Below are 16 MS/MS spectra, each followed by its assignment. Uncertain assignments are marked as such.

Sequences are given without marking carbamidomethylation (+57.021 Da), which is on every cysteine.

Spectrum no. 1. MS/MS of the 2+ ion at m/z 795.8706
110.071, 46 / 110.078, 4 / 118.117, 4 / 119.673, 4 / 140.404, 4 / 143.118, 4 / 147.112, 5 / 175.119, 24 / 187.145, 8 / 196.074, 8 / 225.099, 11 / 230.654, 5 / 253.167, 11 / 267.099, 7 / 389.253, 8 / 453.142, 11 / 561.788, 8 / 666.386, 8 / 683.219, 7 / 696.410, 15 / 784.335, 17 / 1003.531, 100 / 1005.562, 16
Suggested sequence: M[Oxidation]TDSHGSYAHVTIR
Conf.: good
PTMs: oxidation on M1 | Backbone bonds with an ion: 4 of 13 | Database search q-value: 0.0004 | Protein: von Willebrand factor A domain-containing protein 8 (Vwa8, Q8CC88) | Organism: Mus musculus | Neutral mass: 1589.727 Da
Explained peaks:
110.071, 46 "imm H" / 110.078, 4 "?" / 118.117, 4 "?" / 119.673, 4 "?" / 140.404, 4 "?" / 143.118, 4 "?" / 147.112, 5 "?" / 175.119, 24 "y1" / 187.145, 8 "?" / 196.074, 8 "?" / 225.099, 11 "internal SH" / 230.654, 5 "?" / 253.167, 11 "?" / 267.099, 7 "?" / 389.253, 8 "y3" / 453.142, 11 "?" / 561.788, 8 "y10-H2O++" / 666.386, 8 "?" / 683.219, 7 "?" / 696.410, 15 "y6" / 784.335, 17 "?" / 1003.531, 100 "y9" / 1005.562, 16 "?"

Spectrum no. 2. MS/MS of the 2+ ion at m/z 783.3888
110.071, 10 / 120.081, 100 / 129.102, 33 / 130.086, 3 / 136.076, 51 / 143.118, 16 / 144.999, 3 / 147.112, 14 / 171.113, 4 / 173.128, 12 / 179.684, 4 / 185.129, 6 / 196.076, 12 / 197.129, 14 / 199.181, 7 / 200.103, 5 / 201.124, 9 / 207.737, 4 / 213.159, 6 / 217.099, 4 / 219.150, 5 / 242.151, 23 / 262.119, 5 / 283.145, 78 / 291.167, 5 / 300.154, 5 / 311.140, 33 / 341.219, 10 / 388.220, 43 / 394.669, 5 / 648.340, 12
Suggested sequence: FYLLSM[Oxidation]FPYPSGK
Conf.: good
PTMs: oxidation on M6 | Backbone bonds with an ion: 5 of 12 | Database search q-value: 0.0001 | Protein: Probable leucine--tRNA ligase, mitochondrial (Lars2, Q8VDC0) | Organism: Mus musculus | Neutral mass: 1564.763 Da
Explained peaks:
110.071, 10 "?" / 120.081, 100 "imm F" / 129.102, 33 "y1-H2O" / 130.086, 3 "y1-NH3" / 136.076, 51 "imm Y" / 143.118, 16 "?" / 144.999, 3 "?" / 147.112, 14 "y1" / 171.113, 4 "?" / 173.128, 12 "internal LS-CO" / 179.684, 4 "?" / 185.129, 6 "?" / 196.076, 12 "?" / 197.129, 14 "?" / 199.181, 7 "?" / 200.103, 5 "?" / 201.124, 9 "internal LS" / 207.737, 4 "?" / 213.159, 6 "?" / 217.099, 4 "?" / 219.150, 5 "?" / 242.151, 23 "?" / 262.119, 5 "?" / 283.145, 78 "a2" / 291.167, 5 "y3" / 300.154, 5 "?" / 311.140, 33 "b2" / 341.219, 10 "?" / 388.220, 43 "y4" / 394.669, 5 "?" / 648.340, 12 "y6"

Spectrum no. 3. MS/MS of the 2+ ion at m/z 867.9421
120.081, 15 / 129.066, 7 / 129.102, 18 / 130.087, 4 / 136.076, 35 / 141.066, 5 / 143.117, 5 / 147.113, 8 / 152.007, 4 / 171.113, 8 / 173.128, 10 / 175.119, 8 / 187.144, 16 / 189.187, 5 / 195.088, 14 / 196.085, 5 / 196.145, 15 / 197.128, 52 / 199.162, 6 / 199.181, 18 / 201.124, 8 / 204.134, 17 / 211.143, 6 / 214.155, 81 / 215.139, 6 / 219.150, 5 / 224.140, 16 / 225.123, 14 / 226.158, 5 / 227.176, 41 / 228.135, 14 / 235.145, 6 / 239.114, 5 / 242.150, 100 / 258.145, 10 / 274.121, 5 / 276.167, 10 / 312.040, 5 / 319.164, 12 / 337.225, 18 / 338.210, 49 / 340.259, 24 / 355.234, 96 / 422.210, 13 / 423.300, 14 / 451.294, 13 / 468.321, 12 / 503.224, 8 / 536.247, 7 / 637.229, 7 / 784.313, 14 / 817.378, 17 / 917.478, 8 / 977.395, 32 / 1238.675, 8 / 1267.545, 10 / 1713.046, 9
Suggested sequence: QLLLLLCSEENM[Oxidation]QK
Conf.: good
PTMs: oxidation on M12 | Backbone bonds with an ion: 6 of 13 | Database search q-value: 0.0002 | Protein: Leucine-rich PPR motif-containing protein, mitochondrial (Lrpprc, Q6PB66) | Organism: Mus musculus | Neutral mass: 1733.870 Da
Explained peaks:
120.081, 15 "?" / 129.066, 7 "?" / 129.102, 18 "y1-H2O" / 130.087, 4 "y1-NH3" / 136.076, 35 "?" / 141.066, 5 "?" / 143.117, 5 "?" / 147.113, 8 "y1" / 152.007, 4 "?" / 171.113, 8 "?" / 173.128, 10 "?" / 175.119, 8 "?" / 187.144, 16 "?" / 189.187, 5 "?" / 195.088, 14 "?" / 196.085, 5 "?" / 196.145, 15 "?" / 197.128, 52 "?" / 199.162, 6 "?" / 199.181, 18 "internal LL-CO" / 201.124, 8 "?" / 204.134, 17 "?" / 211.143, 6 "?" / 214.155, 81 "a2" / 215.139, 6 "?" / 219.150, 5 "?" / 224.140, 16 "b2-H2O" / 225.123, 14 "b2-NH3" / 226.158, 5 "?" / 227.176, 41 "internal LL" / 228.135, 14 "?" / 235.145, 6 "?" / 239.114, 5 "?" / 242.150, 100 "b2" / 258.145, 10 "y2-NH3" / 274.121, 5 "internal LC" / 276.167, 10 "?" / 312.040, 5 "?" / 319.164, 12 "?" / 337.225, 18 "b3-H2O" / 338.210, 49 "b3-NH3" / 340.259, 24 "internal LLL" / 355.234, 96 "b3" / 422.210, 13 "y3" / 423.300, 14 "?" / 451.294, 13 "b4-NH3" / 468.321, 12 "b4" / 503.224, 8 "?" / 536.247, 7 "y4" / 637.229, 7 "?" / 784.313, 14 "?" / 817.378, 17 "?" / 917.478, 8 "?" / 977.395, 32 "y8-CH4SO" / 1238.675, 8 "?" / 1267.545, 10 "y10" / 1713.046, 9 "?"

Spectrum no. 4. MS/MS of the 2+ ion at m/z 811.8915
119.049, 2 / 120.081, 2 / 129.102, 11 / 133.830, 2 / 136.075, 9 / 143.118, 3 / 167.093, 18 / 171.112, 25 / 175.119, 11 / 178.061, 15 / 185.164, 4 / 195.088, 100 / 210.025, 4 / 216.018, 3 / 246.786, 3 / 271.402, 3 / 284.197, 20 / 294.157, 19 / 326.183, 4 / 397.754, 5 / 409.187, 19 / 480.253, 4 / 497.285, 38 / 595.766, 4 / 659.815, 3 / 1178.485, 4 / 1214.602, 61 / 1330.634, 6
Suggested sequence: GHVDPGENDLETALR
Conf.: good
PTMs: none | Backbone bonds with an ion: 4 of 14 | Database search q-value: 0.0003 | Protein: Bis(5'-nucleosyl)-tetraphosphatase [asymmetrical] (Nudt2, P56380) | Organism: Mus musculus | Neutral mass: 1621.768 Da
Explained peaks:
119.049, 2 "?" / 120.081, 2 "?" / 129.102, 11 "?" / 133.830, 2 "?" / 136.075, 9 "?" / 143.118, 3 "?" / 167.093, 18 "a2" / 171.112, 25 "?" / 175.119, 11 "y1" / 178.061, 15 "?" / 185.164, 4 "?" / 195.088, 100 "b2" / 210.025, 4 "?" / 216.018, 3 "?" / 246.786, 3 "?" / 271.402, 3 "?" / 284.197, 20 "?" / 294.157, 19 "b3" / 326.183, 4 "?" / 397.754, 5 "?" / 409.187, 19 "b4" / 480.253, 4 "?" / 497.285, 38 "?" / 595.766, 4 "?" / 659.815, 3 "?" / 1178.485, 4 "?" / 1214.602, 61 "y11" / 1330.634, 6 "?"

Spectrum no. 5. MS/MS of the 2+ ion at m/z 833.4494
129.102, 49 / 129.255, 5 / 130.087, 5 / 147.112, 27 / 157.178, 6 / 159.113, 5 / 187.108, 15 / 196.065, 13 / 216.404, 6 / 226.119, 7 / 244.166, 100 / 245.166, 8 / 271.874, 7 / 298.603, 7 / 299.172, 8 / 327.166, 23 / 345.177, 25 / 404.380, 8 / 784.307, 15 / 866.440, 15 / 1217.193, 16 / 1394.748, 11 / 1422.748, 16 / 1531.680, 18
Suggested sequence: VSGTVISRPPGQENPK
Conf.: good
PTMs: none | Backbone bonds with an ion: 5 of 15 | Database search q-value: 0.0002 | Protein: Aspartate--tRNA ligase, mitochondrial (Dars2, Q8BIP0) | Organism: Mus musculus | Neutral mass: 1664.884 Da
Explained peaks:
129.102, 49 "y1-H2O" / 129.255, 5 "?" / 130.087, 5 "y1-NH3" / 147.112, 27 "y1" / 157.178, 6 "?" / 159.113, 5 "a2" / 187.108, 15 "b2" / 196.065, 13 "?" / 216.404, 6 "?" / 226.119, 7 "b3-H2O" / 244.166, 100 "y2" / 245.166, 8 "?" / 271.874, 7 "?" / 298.603, 7 "?" / 299.172, 8 "?" / 327.166, 23 "b4-H2O" / 345.177, 25 "b4" / 404.380, 8 "?" / 784.307, 15 "?" / 866.440, 15 "y8" / 1217.193, 16 "?" / 1394.748, 11 "a14" / 1422.748, 16 "b14" / 1531.680, 18 "?"

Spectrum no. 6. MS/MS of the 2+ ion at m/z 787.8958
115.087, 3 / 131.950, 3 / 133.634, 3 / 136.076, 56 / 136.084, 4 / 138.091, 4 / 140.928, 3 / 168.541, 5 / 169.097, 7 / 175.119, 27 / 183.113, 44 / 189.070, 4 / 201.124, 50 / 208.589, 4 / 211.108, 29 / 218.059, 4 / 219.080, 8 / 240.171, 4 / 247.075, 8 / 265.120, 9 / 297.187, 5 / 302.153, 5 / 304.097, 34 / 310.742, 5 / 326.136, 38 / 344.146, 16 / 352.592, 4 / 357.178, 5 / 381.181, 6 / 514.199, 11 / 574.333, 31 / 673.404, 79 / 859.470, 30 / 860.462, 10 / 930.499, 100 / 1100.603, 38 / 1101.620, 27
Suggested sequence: EVDMGLAADVGTLQR
Conf.: firm
PTMs: none | Backbone bonds with an ion: 7 of 14 | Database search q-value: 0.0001 | Protein: Delta(3,5)-Delta(2,4)-dienoyl-CoA isomerase, mitochondrial (Ech1, O35459) | Organism: Mus musculus | Neutral mass: 1573.777 Da
Explained peaks:
115.087, 3 "?" / 131.950, 3 "?" / 133.634, 3 "?" / 136.076, 56 "?" / 136.084, 4 "?" / 138.091, 4 "?" / 140.928, 3 "?" / 168.541, 5 "?" / 169.097, 7 "?" / 175.119, 27 "y1" / 183.113, 44 "?" / 189.070, 4 "internal MG" / 201.124, 50 "a2" / 208.589, 4 "?" / 211.108, 29 "b2-H2O" / 218.059, 4 "?" / 219.080, 8 "internal DM-CO" / 240.171, 4 "?" / 247.075, 8 "internal DM" / 265.120, 9 "?" / 297.187, 5 "?" / 302.153, 5 "internal MGL" / 304.097, 34 "internal DMG" / 310.742, 5 "?" / 326.136, 38 "b3-H2O" / 344.146, 16 "b3" / 352.592, 4 "?" / 357.178, 5 "internal AADV" / 381.181, 6 "?" / 514.199, 11 "b5-H2O" / 574.333, 31 "y5" / 673.404, 79 "y6" / 859.470, 30 "y8" / 860.462, 10 "?" / 930.499, 100 "y9" / 1100.603, 38 "y11" / 1101.620, 27 "?"

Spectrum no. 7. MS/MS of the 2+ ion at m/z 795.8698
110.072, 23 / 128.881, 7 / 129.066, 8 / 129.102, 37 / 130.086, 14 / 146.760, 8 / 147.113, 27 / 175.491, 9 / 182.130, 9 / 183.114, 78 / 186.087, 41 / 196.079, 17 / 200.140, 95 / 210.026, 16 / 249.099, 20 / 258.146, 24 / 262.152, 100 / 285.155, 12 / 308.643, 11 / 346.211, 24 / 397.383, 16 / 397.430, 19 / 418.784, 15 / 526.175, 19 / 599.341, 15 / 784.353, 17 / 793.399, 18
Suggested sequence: QVGQENQM[Oxidation]QWAQK
Conf.: good
PTMs: oxidation on M8 | Backbone bonds with an ion: 4 of 12 | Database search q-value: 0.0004 | Protein: Maleylacetoacetate isomerase (Gstz1, Q9WVL0) | Organism: Mus musculus | Neutral mass: 1589.725 Da
Explained peaks:
110.072, 23 "?" / 128.881, 7 "?" / 129.066, 8 "?" / 129.102, 37 "y1-H2O" / 130.086, 14 "y1-NH3" / 146.760, 8 "?" / 147.113, 27 "y1" / 175.491, 9 "?" / 182.130, 9 "?" / 183.114, 78 "?" / 186.087, 41 "?" / 196.079, 17 "?" / 200.140, 95 "a2" / 210.026, 16 "?" / 249.099, 20 "?" / 258.146, 24 "y2-NH3" / 262.152, 100 "?" / 285.155, 12 "b3" / 308.643, 11 "?" / 346.211, 24 "y3" / 397.383, 16 "?" / 397.430, 19 "?" / 418.784, 15 "?" / 526.175, 19 "?" / 599.341, 15 "?" / 784.353, 17 "b7" / 793.399, 18 "?"

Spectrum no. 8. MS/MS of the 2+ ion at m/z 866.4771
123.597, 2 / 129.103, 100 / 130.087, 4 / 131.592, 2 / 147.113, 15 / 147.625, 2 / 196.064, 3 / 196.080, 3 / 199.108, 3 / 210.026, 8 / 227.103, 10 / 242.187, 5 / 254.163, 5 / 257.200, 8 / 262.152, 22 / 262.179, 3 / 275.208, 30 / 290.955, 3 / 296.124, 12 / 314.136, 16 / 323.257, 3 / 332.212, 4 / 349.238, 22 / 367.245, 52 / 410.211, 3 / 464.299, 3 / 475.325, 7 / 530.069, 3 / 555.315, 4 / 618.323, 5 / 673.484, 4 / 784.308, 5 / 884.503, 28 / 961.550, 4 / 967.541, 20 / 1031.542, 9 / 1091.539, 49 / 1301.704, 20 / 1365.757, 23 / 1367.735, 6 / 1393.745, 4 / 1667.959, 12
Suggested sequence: LPRPPPPEM[Oxidation]PESLKK
Conf.: firm
PTMs: oxidation on M9 | Backbone bonds with an ion: 7 of 14 | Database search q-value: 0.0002 | Protein: Solute carrier family 25 member 3 (Slc25a3, Q8VEM8) | Organism: Mus musculus | Neutral mass: 1730.940 Da
Explained peaks:
123.597, 2 "?" / 129.103, 100 "y1-H2O" / 130.087, 4 "y1-NH3" / 131.592, 2 "?" / 147.113, 15 "y1" / 147.625, 2 "?" / 196.064, 3 "?" / 196.080, 3 "?" / 199.108, 3 "?" / 210.026, 8 "?" / 227.103, 10 "?" / 242.187, 5 "?" / 254.163, 5 "?" / 257.200, 8 "y2-H2O" / 262.152, 22 "?" / 262.179, 3 "?" / 275.208, 30 "y2" / 290.955, 3 "?" / 296.124, 12 "internal PES-H2O" / 314.136, 16 "internal PES" / 323.257, 3 "?" / 332.212, 4 "?" / 349.238, 22 "b3-H2O" / 367.245, 52 "b3" / 410.211, 3 "?" / 464.299, 3 "b4" / 475.325, 7 "y4" / 530.069, 3 "?" / 555.315, 4 "internal PESLK" / 618.323, 5 "?" / 673.484, 4 "?" / 784.308, 5 "?" / 884.503, 28 "b8" / 961.550, 4 "?" / 967.541, 20 "b9-CH4SO" / 1031.542, 9 "b9" / 1091.539, 49 "?" / 1301.704, 20 "?" / 1365.757, 23 "?" / 1367.735, 6 "?" / 1393.745, 4 "b13-CH4SO" / 1667.959, 12 "?"

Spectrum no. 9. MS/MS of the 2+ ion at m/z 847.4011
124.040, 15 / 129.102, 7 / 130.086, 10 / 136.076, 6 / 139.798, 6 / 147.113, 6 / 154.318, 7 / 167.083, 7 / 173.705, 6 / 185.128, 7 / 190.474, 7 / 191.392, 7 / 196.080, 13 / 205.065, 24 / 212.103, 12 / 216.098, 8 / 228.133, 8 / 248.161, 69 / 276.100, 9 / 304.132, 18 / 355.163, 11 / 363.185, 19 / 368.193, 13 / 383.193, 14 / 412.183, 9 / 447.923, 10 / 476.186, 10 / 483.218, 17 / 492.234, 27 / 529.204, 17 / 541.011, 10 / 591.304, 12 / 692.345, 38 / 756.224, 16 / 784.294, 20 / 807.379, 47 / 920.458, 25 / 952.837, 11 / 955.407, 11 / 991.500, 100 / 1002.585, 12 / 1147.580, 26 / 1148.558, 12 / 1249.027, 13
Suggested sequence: GDVGM[Oxidation]AGVAIDTVEDTK
Conf.: firm
PTMs: oxidation on M5 | Backbone bonds with an ion: 11 of 16 | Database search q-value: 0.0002 | Protein: Methylmalonyl-CoA mutase, mitochondrial (Mmut, P16332) | Organism: Mus musculus | Neutral mass: 1692.788 Da
Explained peaks:
124.040, 15 "?" / 129.102, 7 "y1-H2O" / 130.086, 10 "y1-NH3" / 136.076, 6 "?" / 139.798, 6 "?" / 147.113, 6 "y1" / 154.318, 7 "?" / 167.083, 7 "?" / 173.705, 6 "?" / 185.128, 7 "internal AI" / 190.474, 7 "?" / 191.392, 7 "?" / 196.080, 13 "?" / 205.065, 24 "internal GM[Oxidation]" / 212.103, 12 "?" / 216.098, 8 "?" / 228.133, 8 "internal AGV" / 248.161, 69 "y2" / 276.100, 9 "internal GM[Oxidation]A" / 304.132, 18 "internal VGM[Oxidation]" / 355.163, 11 "?" / 363.185, 19 "y3" / 368.193, 13 "?" / 383.193, 14 "?" / 412.183, 9 "b5-CH4SO" / 447.923, 10 "?" / 476.186, 10 "b5" / 483.218, 17 "b6-CH4SO" / 492.234, 27 "y4" / 529.204, 17 "b6-H2O" / 541.011, 10 "?" / 591.304, 12 "y5" / 692.345, 38 "y6" / 756.224, 16 "?" / 784.294, 20 "?" / 807.379, 47 "y7" / 920.458, 25 "y8" / 952.837, 11 "?" / 955.407, 11 "?" / 991.500, 100 "y9" / 1002.585, 12 "?" / 1147.580, 26 "y11" / 1148.558, 12 "?" / 1249.027, 13 "?"

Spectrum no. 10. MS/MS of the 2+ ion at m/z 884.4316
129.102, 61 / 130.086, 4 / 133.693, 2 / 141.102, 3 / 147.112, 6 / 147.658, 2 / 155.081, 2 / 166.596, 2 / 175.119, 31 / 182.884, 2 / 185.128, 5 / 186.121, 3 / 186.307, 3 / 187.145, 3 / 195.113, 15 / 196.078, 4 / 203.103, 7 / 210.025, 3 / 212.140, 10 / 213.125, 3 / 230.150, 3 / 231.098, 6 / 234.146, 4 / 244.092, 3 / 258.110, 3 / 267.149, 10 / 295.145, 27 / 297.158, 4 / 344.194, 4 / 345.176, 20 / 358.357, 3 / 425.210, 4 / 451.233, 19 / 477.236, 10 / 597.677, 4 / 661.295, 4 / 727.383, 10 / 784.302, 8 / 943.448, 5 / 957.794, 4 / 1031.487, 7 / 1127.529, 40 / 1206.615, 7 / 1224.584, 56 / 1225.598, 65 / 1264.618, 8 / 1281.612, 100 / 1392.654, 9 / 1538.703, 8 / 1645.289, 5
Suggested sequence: KTEQGPPSSEYIFER
Conf.: firm
PTMs: none | Backbone bonds with an ion: 8 of 14 | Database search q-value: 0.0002 | Protein: Ornithine aminotransferase, mitochondrial (Oat, P29758) | Organism: Mus musculus | Neutral mass: 1766.849 Da
Explained peaks:
129.102, 61 "?" / 130.086, 4 "?" / 133.693, 2 "?" / 141.102, 3 "?" / 147.112, 6 "?" / 147.658, 2 "?" / 155.081, 2 "internal GP" / 166.596, 2 "?" / 175.119, 31 "y1" / 182.884, 2 "?" / 185.128, 5 "?" / 186.121, 3 "?" / 186.307, 3 "?" / 187.145, 3 "?" / 195.113, 15 "internal PP" / 196.078, 4 "?" / 203.103, 7 "internal TE-CO" / 210.025, 3 "?" / 212.140, 10 "b2-H2O" / 213.125, 3 "b2-NH3" / 230.150, 3 "b2" / 231.098, 6 "internal TE" / 234.146, 4 "?" / 244.092, 3 "?" / 258.110, 3 "internal EQ" / 267.149, 10 "?" / 295.145, 27 "?" / 297.158, 4 "?" / 344.194, 4 "?" / 345.176, 20 "?" / 358.357, 3 "?" / 425.210, 4 "?" / 451.233, 19 "y3" / 477.236, 10 "?" / 597.677, 4 "?" / 661.295, 4 "?" / 727.383, 10 "y5" / 784.302, 8 "?" / 943.448, 5 "y7" / 957.794, 4 "?" / 1031.487, 7 "?" / 1127.529, 40 "y9" / 1206.615, 7 "?" / 1224.584, 56 "y10" / 1225.598, 65 "y10 M+1" / 1264.618, 8 "?" / 1281.612, 100 "y11" / 1392.654, 9 "y12-NH3" / 1538.703, 8 "y13" / 1645.289, 5 "?"

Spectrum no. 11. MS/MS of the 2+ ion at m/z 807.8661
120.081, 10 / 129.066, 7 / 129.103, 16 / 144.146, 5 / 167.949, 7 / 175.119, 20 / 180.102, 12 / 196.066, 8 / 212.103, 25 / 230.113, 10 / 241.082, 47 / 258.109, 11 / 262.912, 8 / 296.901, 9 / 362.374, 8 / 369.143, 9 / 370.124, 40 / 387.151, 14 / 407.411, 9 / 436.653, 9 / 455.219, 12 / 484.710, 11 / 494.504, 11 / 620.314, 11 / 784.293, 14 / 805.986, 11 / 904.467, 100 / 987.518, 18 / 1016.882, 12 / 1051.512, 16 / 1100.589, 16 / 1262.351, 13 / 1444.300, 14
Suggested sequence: QEELM[Oxidation]GQVNTFM[Oxidation]R
Conf.: good
PTMs: oxidation on M5 and oxidation on M12 | Backbone bonds with an ion: 3 of 12 | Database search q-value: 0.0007 | Protein: Deoxyguanosine kinase, mitochondrial (Dguok, Q9QX60) | Organism: Mus musculus | Neutral mass: 1613.718 Da
Explained peaks:
120.081, 10 "imm F" / 129.066, 7 "?" / 129.103, 16 "?" / 144.146, 5 "?" / 167.949, 7 "?" / 175.119, 20 "y1" / 180.102, 12 "?" / 196.066, 8 "?" / 212.103, 25 "?" / 230.113, 10 "a2" / 241.082, 47 "b2-NH3" / 258.109, 11 "b2" / 262.912, 8 "?" / 296.901, 9 "?" / 362.374, 8 "?" / 369.143, 9 "b3-H2O" / 370.124, 40 "b3-NH3" / 387.151, 14 "b3" / 407.411, 9 "?" / 436.653, 9 "?" / 455.219, 12 "?" / 484.710, 11 "?" / 494.504, 11 "?" / 620.314, 11 "y5-CH4SO" / 784.293, 14 "?" / 805.986, 11 "?" / 904.467, 100 "y8-CH4SO" / 987.518, 18 "?" / 1016.882, 12 "?" / 1051.512, 16 "?" / 1100.589, 16 "?" / 1262.351, 13 "?" / 1444.300, 14 "?"

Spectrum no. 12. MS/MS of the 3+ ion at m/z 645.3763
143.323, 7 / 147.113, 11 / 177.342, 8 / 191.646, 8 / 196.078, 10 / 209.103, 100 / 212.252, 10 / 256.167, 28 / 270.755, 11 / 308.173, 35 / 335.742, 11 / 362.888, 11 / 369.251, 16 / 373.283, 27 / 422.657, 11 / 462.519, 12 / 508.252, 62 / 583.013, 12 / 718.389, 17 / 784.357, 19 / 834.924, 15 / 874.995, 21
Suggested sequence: AHVEAPIAGSM[Oxidation]ILAAILLK
Conf.: good
PTMs: oxidation on M11 | Backbone bonds with an ion: 6 of 18 | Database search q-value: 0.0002 | Neutral mass: 1933.107 Da
Explained peaks:
143.323, 7 "?" / 147.113, 11 "y1" / 177.342, 8 "?" / 191.646, 8 "?" / 196.078, 10 "?" / 209.103, 100 "b2" / 212.252, 10 "?" / 256.167, 28 "internal LAA" / 270.755, 11 "?" / 308.173, 35 "b3" / 335.742, 11 "?" / 362.888, 11 "?" / 369.251, 16 "internal ILAA" / 373.283, 27 "y3" / 422.657, 11 "?" / 462.519, 12 "?" / 508.252, 62 "b5" / 583.013, 12 "?" / 718.389, 17 "b7" / 784.357, 19 "?" / 834.924, 15 "?" / 874.995, 21 "?"

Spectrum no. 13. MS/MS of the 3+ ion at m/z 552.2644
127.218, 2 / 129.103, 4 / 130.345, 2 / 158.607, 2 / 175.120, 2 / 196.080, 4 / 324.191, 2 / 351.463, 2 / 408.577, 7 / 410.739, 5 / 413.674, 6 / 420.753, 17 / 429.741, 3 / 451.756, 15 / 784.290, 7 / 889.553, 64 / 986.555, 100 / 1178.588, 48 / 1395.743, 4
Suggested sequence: KKGSTFHISCSSCR
Conf.: tentative
Neutral mass: 1653.771 Da
Explained peaks:
127.218, 2 "?" / 129.103, 4 "b2++" / 130.345, 2 "?" / 158.607, 2 "?" / 175.120, 2 "y1" / 196.080, 4 "?" / 324.191, 2 "?" / 351.463, 2 "?" / 408.577, 7 "?" / 410.739, 5 "?" / 413.674, 6 "?" / 420.753, 17 "?" / 429.741, 3 "?" / 451.756, 15 "?" / 784.290, 7 "?" / 889.553, 64 "?" / 986.555, 100 "b9" / 1178.588, 48 "?" / 1395.743, 4 "?"

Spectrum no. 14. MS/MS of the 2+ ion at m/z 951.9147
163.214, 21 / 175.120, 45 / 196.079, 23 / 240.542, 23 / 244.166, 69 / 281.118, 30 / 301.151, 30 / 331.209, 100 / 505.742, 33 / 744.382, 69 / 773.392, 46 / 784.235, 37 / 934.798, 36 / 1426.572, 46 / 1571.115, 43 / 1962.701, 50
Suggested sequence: ITQACM[Oxidation]EGHDFHEGVR
Conf.: tentative
Neutral mass: 1901.815 Da
Explained peaks:
163.214, 21 "?" / 175.120, 45 "y1" / 196.079, 23 "?" / 240.542, 23 "?" / 244.166, 69 "?" / 281.118, 30 "?" / 301.151, 30 "internal TQA" / 331.209, 100 "y3" / 505.742, 33 "?" / 744.382, 69 "y6" / 773.392, 46 "?" / 784.235, 37 "?" / 934.798, 36 "?" / 1426.572, 46 "b12-NH3" / 1571.115, 43 "?" / 1962.701, 50 "?"

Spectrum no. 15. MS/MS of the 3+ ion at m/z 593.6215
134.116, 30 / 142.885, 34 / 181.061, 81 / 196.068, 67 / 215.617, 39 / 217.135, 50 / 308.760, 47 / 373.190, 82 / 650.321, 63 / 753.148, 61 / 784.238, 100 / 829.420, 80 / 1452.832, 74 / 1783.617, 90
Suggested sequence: LSM[Oxidation]EQICRHKWM[Oxidation]K
Conf.: tentative
Neutral mass: 1777.843 Da
Explained peaks:
134.116, 30 "?" / 142.885, 34 "?" / 181.061, 81 "?" / 196.068, 67 "?" / 215.617, 39 "?" / 217.135, 50 "?" / 308.760, 47 "?" / 373.190, 82 "y5++" / 650.321, 63 "b10++" / 753.148, 61 "?" / 784.238, 100 "?" / 829.420, 80 "?" / 1452.832, 74 "?" / 1783.617, 90 "?"

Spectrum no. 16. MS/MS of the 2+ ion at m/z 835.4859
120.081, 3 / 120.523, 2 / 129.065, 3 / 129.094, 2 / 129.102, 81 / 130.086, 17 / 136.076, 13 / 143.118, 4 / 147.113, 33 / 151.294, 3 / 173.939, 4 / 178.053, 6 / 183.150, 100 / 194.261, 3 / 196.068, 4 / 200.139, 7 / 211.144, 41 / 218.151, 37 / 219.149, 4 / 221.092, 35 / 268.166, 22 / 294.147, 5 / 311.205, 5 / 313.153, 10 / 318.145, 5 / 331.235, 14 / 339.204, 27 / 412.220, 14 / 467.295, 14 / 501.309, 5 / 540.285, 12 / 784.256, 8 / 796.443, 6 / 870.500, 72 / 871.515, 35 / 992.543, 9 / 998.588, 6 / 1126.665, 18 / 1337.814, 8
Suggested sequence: YGIPIGAKPTNVQLAK
Conf.: good
PTMs: none | Backbone bonds with an ion: 7 of 15 | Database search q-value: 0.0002 | Protein: von Willebrand factor A domain-containing protein 8 (Vwa8, Q8CC88) | Organism: Mus musculus | Neutral mass: 1668.957 Da
Explained peaks:
120.081, 3 "?" / 120.523, 2 "?" / 129.065, 3 "?" / 129.094, 2 "?" / 129.102, 81 "y1-H2O" / 130.086, 17 "y1-NH3" / 136.076, 13 "imm Y" / 143.118, 4 "?" / 147.113, 33 "y1" / 151.294, 3 "?" / 173.939, 4 "?" / 178.053, 6 "?" / 183.150, 100 "?" / 194.261, 3 "?" / 196.068, 4 "?" / 200.139, 7 "y2-H2O" / 211.144, 41 "?" / 218.151, 37 "y2" / 219.149, 4 "?" / 221.092, 35 "b2" / 268.166, 22 "internal GIP" / 294.147, 5 "?" / 311.205, 5 "?" / 313.153, 10 "internal PTN" / 318.145, 5 "?" / 331.235, 14 "y3" / 339.204, 27 "internal PIGA" / 412.220, 14 "internal PTNV" / 467.295, 14 "internal PIGAK" / 501.309, 5 "?" / 540.285, 12 "?" / 784.256, 8 "?" / 796.443, 6 "?" / 870.500, 72 "y8" / 871.515, 35 "?" / 992.543, 9 "?" / 998.588, 6 "y9" / 1126.665, 18 "y11" / 1337.814, 8 "?"

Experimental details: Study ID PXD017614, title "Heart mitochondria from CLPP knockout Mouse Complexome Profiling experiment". Species sampled: Mus musculus. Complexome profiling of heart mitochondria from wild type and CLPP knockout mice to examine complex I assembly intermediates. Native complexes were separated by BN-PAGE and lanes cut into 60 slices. Cleaved with trypsin. The experiment used Q Exactive as its mass spectrometer. Note that fragments of known charge are reported as if singly charged.